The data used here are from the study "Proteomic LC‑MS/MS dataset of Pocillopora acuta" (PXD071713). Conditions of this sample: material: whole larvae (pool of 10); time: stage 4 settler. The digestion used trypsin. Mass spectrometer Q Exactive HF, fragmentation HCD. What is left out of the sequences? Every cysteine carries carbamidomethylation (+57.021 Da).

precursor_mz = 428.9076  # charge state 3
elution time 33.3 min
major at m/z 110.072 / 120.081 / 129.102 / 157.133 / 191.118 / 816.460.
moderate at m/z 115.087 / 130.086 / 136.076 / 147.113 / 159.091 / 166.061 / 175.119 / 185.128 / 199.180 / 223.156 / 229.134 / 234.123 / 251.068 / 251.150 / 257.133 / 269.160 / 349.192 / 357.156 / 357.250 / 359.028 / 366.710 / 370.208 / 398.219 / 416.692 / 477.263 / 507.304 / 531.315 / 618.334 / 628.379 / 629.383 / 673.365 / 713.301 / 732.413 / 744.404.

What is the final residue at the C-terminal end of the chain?
Lysine, written K.

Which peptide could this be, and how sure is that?
AFIHWVSSPLK (prob. 0.99)

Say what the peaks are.
110.072 = immonium H; 120.081 = immonium F; 129.102 = y(1)-H2O; 130.086 = y(1)-NH3; 147.113 = y(1); 159.091 = immonium W; 191.118 = a(2); 357.250 = y(3); 398.219 = internal FIH; 477.263 = y(8)²⁺; 531.315 = y(5); 816.460 = y(7)

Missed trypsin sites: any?
Missed sites: 0.

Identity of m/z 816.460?
m/z 816.460 is labelled y(7), which refers to the last 7 residues (WVSSPLK), charge 1+.

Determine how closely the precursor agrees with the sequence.
The m/z should be 428.9082 in theory, so the error is -1.3 ppm.

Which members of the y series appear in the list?
y1, y3, y5, y7 and y8.